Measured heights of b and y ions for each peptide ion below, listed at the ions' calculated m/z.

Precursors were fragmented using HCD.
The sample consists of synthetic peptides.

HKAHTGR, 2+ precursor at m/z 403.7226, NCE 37
    175.119/42 (y1)
    232.140/9 (y2)
    235.627/6 (y4(2+))
    266.161/12 (b2)
    271.146/2 (y5(2+))
    333.188/13 (y3)
    335.193/5 (y6(2+))
    337.198/8 (b3)
    470.247/25 (y4)
    474.257/1 (b4)
    541.284/100 (y5)
    669.379/51 (y6)

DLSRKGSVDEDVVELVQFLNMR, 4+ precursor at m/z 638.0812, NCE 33
    175.119/11 (y1)
    229.118/14 (b2)
    267.147/1 (y4(2+))
    306.159/5 (y2)
    340.681/2 (y5(2+))
    404.710/3 (y6(2+))
    420.202/26 (y3)
    454.245/3 (y7(2+))
    472.251/4 (b4)
    479.751/3 (b9(2+))
    533.286/38 (y4)
    544.273/3 (b10(2+))
    601.786/35 (b11(2+))
    651.320/56 (b12(2+))
    680.355/72 (y5)
    700.854/33 (b13(2+))
    765.376/100 (b14(2+))
    792.402/6 (b21(3+))
    808.413/89 (y6)
    821.918/38 (b15(2+))
    843.468/5 (b8)
    871.452/10 (b16(2+))
    907.482/16 (y7)
    935.481/2 (b17(2+))
    958.495/3 (b9)
    1020.566/4 (y8)
    1087.538/3 (b10)
    1149.609/3 (y9)
    1202.565/3 (b11)

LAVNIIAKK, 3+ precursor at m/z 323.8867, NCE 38
    147.113/76 (y1)
    185.128/94 (b2)
    275.208/91 (y2)
    284.197/21 (b3)
    346.245/100 (y3)
    398.240/15 (b4)
    459.329/53 (y4)
    511.324/3 (b5)
    572.413/12 (y5)
    686.456/15 (y6)

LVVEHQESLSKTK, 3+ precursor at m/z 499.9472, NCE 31
    147.113/9 (y1)
    213.160/19 (b2)
    248.160/9 (y2)
    463.287/5 (y4)
    529.285/42 (y9(2+))
    593.807/12 (y10(2+))
    643.341/100 (y11(2+))
    663.404/5 (y6)
    692.875/32 (y12(2+))
    792.446/9 (y7)
    920.505/9 (y8)
    1057.564/4 (y9)